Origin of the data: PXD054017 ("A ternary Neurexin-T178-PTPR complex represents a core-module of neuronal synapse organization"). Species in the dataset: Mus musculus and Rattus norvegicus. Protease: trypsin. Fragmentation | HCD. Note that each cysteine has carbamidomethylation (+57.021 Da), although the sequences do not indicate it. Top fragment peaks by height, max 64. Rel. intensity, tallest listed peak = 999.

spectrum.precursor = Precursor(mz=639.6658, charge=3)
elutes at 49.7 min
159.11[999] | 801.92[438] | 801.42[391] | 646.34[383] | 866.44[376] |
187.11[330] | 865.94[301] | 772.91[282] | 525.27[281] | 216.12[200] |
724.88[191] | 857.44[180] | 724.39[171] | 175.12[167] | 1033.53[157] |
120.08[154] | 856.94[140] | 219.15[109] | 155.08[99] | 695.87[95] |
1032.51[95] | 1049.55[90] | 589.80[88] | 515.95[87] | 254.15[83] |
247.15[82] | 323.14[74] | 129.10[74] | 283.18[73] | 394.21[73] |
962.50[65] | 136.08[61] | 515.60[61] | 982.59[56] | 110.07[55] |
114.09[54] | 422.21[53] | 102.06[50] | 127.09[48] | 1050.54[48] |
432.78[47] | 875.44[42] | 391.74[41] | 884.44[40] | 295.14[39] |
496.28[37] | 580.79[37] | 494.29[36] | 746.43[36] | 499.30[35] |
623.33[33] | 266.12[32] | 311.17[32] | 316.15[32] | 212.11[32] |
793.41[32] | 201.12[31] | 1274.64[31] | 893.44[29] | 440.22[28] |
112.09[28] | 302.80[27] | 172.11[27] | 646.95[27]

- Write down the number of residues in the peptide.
  The peptide is 17 residues long.

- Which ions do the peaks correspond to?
  175.12 -> y1, 494.29 -> y3, 623.33 -> y4, 1049.55 -> y8, 525.27 -> y8(2+), 589.80 -> y9(2+), 646.34 -> y10(2+), 695.87 -> y11(2+), 724.39 -> y12(2+), 772.91 -> y13(2+), 801.42 -> y14(2+), 865.94 -> y15(2+), 187.11 -> b2, 316.15 -> b3, 1032.51 -> y8-NH3, 580.79 -> y9-H2O(2+), 1274.64 -> y10-NH3, 856.94 -> y15-H2O(2+), 857.44 -> y15-NH3(2+), 159.11 -> a2, 127.09 -> GP-CO internal, 155.08 -> GP internal, 201.12 -> SL internal, 212.11 -> GPG internal, 254.15 -> PGV internal, 311.17 -> GPGV internal, 496.28 -> PGVLE internal, 102.06 -> Imm-E, 112.09 -> Imm-R-NH3, 136.08 -> Imm-Y, 724.88 -> y12(2+) isotope, 801.92 -> y14(2+) isotope, 866.44 -> y15(2+) isotope

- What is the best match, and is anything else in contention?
  SVEGPGVLEPSLEEYRR
Match probability: 99%

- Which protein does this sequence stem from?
  Family with sequence similarity 171, member A2 (Fam171a2, D3ZT47, Rattus norvegicus), residues 445 to 461.

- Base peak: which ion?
  m/z 159.11 is labelled a2, which refers to the first 2 residues (SV), charge 1+, minus CO.